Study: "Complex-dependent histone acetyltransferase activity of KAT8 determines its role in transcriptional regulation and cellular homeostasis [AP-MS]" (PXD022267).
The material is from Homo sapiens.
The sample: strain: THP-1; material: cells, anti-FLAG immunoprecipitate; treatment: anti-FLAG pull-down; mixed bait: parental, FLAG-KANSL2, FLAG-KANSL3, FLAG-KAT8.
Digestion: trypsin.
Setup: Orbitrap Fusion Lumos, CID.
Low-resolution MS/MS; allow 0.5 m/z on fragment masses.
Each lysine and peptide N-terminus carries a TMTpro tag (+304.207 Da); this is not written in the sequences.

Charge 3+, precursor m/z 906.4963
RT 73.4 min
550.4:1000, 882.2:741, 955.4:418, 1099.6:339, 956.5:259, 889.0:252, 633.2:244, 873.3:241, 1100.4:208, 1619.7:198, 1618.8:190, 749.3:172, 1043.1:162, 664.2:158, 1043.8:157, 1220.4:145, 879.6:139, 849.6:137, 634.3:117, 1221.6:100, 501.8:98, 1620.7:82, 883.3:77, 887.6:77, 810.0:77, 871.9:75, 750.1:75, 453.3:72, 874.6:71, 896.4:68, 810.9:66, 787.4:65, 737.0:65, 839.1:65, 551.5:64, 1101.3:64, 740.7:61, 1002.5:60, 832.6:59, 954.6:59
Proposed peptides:
* GEAAPGPAPPAPEATPPPASAAGK, 90%
Mods: only the fixed ones
Formula: C109[13C]14H195N27[15N]4O37
Theoretical neutral mass: 2716.4681 Da
Error: -0.4 ppm
Bonds covered: 7 of 23
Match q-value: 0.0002
Protein's organism: Homo sapiens
Neutral mass: 2716.467 Da
Peak assignments:
* 453.3 = y7++
* 501.8 = y8++
* 550.4 = y9++
* 633.2 = b4
* 634.3 = b4 M+1
* 749.3 = y13++
* 787.4 = b6
* 810.0 = b15++
* 849.6 = b16-H2O++
* 873.3 = y16-NH3++ or y16-H2O++
* 882.2 = y16++
* 887.6 = y7-H2O
* 955.4 = b8 or b18++
* 1002.5 = y8
* 1043.1 = y20++
* 1099.6 = y9
* 1100.4 = y9 M+1
* 1618.8 = b15
* 1619.7 = b15 M+1